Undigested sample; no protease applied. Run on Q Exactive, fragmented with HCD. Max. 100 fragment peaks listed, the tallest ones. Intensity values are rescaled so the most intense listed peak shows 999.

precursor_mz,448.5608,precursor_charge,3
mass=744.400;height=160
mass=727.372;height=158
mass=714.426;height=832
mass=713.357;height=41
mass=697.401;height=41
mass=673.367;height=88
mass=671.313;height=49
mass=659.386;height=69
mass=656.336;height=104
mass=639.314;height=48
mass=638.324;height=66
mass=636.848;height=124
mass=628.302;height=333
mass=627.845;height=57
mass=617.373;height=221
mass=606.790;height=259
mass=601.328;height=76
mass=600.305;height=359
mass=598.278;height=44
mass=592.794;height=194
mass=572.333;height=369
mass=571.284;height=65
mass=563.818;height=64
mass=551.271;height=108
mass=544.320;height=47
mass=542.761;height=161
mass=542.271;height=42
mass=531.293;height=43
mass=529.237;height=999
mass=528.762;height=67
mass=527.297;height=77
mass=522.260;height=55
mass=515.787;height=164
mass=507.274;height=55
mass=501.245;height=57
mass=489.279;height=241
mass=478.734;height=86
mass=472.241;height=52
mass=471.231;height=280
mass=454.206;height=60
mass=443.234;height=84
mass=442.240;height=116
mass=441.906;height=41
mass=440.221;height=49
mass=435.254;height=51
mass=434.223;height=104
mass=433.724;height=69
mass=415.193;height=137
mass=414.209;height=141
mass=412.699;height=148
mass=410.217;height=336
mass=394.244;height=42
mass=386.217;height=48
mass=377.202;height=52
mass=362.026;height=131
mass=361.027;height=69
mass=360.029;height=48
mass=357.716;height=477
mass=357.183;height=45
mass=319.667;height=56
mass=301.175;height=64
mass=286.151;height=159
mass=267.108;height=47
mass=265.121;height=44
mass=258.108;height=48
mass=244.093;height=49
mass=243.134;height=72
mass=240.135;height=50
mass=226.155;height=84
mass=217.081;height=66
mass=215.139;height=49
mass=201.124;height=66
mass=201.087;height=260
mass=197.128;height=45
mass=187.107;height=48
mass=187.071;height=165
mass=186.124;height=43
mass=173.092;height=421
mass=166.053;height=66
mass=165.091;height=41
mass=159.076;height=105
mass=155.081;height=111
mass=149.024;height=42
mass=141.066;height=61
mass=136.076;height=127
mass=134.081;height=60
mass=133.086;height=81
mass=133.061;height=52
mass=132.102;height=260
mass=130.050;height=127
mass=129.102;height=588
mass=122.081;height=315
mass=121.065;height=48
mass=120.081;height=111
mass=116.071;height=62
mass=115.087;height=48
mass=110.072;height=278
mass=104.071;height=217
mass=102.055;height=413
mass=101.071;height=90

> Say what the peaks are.
imm(Q) (101.071); imm(E) (102.055); y(1) (132.102); y(2)-NH3 (243.134); b(2) (286.151); a(3) (386.217); b(3) (414.209); a(4) (443.234); b(4)-NH3 (454.206); b(4) (471.231); b(8)(2+) (478.734); y(4)-NH3 (527.297); b(9)(2+) (542.761); y(4) (544.320); b(10)-NH3(2+) (598.278); b(10)(2+) (606.790); y(5)-NH3 (656.336); b(6) (671.313); y(5) (673.367); y(6)-NH3 (727.372); y(6) (744.400)

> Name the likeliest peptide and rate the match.
REQGEAERQQL 0.99

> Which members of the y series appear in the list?
y1, y4, y5 and y6.

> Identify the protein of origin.
Coiled-coil alpha-helical rod protein 1 (CCHCR1, Q8TD31), residues 534 to 544.

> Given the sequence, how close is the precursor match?
Computed m/z 448.5603, giving +1.2 ppm error.

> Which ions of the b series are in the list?
b2, b3, b4, b6, b8, b9 and b10.